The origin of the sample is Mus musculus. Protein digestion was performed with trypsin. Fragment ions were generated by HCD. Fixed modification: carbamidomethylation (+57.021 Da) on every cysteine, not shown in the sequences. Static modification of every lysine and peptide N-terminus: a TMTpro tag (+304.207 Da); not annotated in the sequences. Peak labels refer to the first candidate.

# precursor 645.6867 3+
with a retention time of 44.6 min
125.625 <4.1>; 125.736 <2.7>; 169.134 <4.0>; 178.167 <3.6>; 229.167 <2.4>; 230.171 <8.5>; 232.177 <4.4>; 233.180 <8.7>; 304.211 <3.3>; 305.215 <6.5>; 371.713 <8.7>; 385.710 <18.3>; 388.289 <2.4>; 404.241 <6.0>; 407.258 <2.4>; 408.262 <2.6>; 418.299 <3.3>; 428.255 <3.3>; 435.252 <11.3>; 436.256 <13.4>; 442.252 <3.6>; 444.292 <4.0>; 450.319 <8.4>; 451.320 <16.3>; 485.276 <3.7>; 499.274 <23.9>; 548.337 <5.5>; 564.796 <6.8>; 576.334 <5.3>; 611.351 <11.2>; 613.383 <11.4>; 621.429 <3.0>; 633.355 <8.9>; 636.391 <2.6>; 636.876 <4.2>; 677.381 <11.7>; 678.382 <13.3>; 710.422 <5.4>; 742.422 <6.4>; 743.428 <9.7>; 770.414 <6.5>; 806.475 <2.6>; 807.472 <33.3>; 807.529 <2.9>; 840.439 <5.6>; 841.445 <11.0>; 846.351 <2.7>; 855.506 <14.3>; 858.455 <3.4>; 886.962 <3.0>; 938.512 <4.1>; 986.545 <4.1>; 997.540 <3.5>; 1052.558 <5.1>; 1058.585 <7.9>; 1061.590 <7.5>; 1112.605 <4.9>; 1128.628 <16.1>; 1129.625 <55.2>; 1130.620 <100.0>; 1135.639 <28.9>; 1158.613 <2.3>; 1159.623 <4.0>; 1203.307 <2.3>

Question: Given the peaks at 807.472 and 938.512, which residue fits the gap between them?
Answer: gap=131.040; residue=methionine (M); residue mass=131.040

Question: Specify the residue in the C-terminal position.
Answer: Lysine, K.

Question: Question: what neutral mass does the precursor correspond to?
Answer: M = (m/z − 1.00728) × 3 = 1934.038 Da.

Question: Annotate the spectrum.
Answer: y_1 +K 451.320, y_2 +C 611.351, y_3 +V 710.422, y_4 +P 807.472, y_4++ 404.241, y_5 +M 938.512, y_6 +N 1052.558, b_3 +GVD 576.334, b_4 +G 633.355, b_5 +H 770.414, b_5++ 385.710, b_6++ +L 442.252, b_7 +N 997.540, b_7++ 499.274, b_8++ +M 564.796, a_3 548.337, a_5 742.422, cleaved tag 305.215

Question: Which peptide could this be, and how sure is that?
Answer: GVDGHLNMPVCK 99%

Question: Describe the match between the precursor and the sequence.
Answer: The error is +1.0 ppm relative to the theoretical m/z of 645.6860.